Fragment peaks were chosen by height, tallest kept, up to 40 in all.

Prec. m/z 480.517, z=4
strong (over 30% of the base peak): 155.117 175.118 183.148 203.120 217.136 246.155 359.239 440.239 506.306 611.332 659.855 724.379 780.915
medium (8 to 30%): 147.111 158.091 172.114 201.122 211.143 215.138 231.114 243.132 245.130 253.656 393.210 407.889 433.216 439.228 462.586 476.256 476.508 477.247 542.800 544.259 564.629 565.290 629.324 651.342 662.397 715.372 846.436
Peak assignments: [(158.091, "y1-NH3"), (175.118, "y1"), (203.120, "internal VM-CO"), (211.143, "b2-NH3"), (215.138, "internal IE-CO"), (217.136, "internal MI-CO"), (231.114, "internal VM"), (243.132, "internal IE"), (245.130, "internal MI"), (246.155, "y2"), (253.656, "y4²⁺"), (359.239, "y3"), (407.889, "y10³⁺"), (440.239, "y11³⁺"), (476.256, "precursor-NH3⁴⁺"), (476.508, "precursor-NH3⁴⁺ 13C"), (477.247, "internal IEPH"), (506.306, "y4"), (542.800, "y9²⁺"), (564.629, "y14³⁺"), (611.332, "y10²⁺"), (629.324, "b10²⁺"), (651.342, "y11-NH3²⁺"), (659.855, "y11²⁺"), (662.397, "y6"), (715.372, "y12-H2O²⁺"), (724.379, "y12²⁺"), (846.436, "y14²⁺")]
Candidate sequences:
- KVMIEPHRHEGVFIAR: high, 99%
Protein match: rRNA 2'-O-methyltransferase fibrillarin (TRIADDRAFT_64190, B3S5V8)
Precursor neutral mass: 1918.039 Da
Order not fixed by the main ion series: K1-V2, M3-I4, R8-E10, G11-V12

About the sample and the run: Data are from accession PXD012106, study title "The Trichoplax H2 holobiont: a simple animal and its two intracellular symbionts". Biological source: Trichoplax sp. H2. Experimental condition: material: whole animals. Cleaved with trypsin. Acquired on Q Exactive with HCD.